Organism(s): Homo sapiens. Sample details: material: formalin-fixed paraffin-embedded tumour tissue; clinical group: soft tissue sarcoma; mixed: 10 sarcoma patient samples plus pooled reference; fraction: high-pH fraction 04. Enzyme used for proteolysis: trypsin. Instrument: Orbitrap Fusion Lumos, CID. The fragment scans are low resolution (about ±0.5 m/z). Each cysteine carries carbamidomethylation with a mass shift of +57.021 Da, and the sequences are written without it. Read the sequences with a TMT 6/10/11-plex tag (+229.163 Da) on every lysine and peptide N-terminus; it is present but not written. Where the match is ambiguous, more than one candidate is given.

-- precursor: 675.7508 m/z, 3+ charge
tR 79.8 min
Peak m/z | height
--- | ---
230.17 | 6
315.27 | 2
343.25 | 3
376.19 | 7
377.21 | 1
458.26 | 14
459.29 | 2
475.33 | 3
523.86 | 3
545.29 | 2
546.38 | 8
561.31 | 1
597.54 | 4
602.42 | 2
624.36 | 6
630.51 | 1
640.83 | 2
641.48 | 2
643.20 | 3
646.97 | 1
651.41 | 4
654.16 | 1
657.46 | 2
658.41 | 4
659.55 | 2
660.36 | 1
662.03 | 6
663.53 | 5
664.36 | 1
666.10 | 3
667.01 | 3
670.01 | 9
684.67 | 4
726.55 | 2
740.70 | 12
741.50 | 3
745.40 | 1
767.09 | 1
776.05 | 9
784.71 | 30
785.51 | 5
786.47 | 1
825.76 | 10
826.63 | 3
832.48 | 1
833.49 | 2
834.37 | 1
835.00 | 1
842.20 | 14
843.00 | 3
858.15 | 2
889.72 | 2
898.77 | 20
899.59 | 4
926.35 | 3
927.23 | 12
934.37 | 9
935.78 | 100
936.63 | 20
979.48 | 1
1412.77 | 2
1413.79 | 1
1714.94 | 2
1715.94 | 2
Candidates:
1. IDSLSSFKE(+14.02)AVK (fairly high)
Modified residues: methylation on E9 | Molecular formula: C84[13C]12H160N17[15N]3O26 | Mass error: +8.9 ppm | Explained intensity: 37% | Bond coverage: 10 of 11 | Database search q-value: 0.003 | Organism: Homo sapiens | Neutral mass: 2024.231 Da | Stretches of unproven order: K8-E9
Peak assignments:
784.71	y10 2+
458.26	b2
842.20	y11 2+
740.70	b9 2+
825.76	b11 2+
670.01	p-H2O 3+
776.05	b10 2+
546.38	y3
376.19	y1
684.67	y8 2+
658.41	b4
597.54	y6 2+
343.25	b1
475.33	y2
523.86	y5 2+
459.29	b2 iso1
659.55	b4 iso1
640.83	y7 2+
545.29	b3
832.48	b6
745.40	b5
377.21	y1 iso1
979.48	b7